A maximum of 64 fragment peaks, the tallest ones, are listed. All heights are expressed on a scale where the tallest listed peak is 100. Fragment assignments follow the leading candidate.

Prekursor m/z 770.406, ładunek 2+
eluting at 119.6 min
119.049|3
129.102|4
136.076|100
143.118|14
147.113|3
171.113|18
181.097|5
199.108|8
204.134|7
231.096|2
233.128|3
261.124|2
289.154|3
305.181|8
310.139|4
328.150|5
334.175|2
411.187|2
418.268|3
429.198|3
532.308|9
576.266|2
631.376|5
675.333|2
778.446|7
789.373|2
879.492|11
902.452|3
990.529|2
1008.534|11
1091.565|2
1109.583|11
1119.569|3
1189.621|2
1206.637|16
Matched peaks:
- 147.113: y1+ +K
- 204.134: y2+ +G
- 305.181: y3+ +T
- 418.268: y4+ +L
- 532.308: y5+ +N
- 631.376: y6+ +V
- 778.446: y7+ +F
- 879.492: y8+ +T
- 1008.534: y9+ +E
- 1109.583: y10+ +T
- 1206.637: y11+ +P
- 171.113: b2+ +GI
- 334.175: b3+ +Y
- 129.102: y1-H2O+
- 990.529: y9-H2O+
- 1091.565: y10-H2O+
- 143.118: a2+
- 181.097: int PT-H2O
- 199.108: int PT
- 231.096: int TE
- 233.128: int YP-CO
- 261.124: int YP
- 310.139: int PTE-H2O
- 328.150: int PTE
- 429.198: int PTET
- 576.266: int PTETF
- 675.333: int PTETFV
- 136.076: Y immonium
Candidate: GIYPTETFVNLTGK (prob. 99%)
Elemental formula: C71H110N16O22 | Matched intensity: 94% | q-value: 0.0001 | Measured neutral mass: 1538.797 Da | Stretches of unproven order: G1-I2

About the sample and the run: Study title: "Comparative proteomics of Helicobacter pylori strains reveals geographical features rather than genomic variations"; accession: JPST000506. Recorded for this sample: organism: Helicobacter pylori. The enzyme used for digestion was trypsin.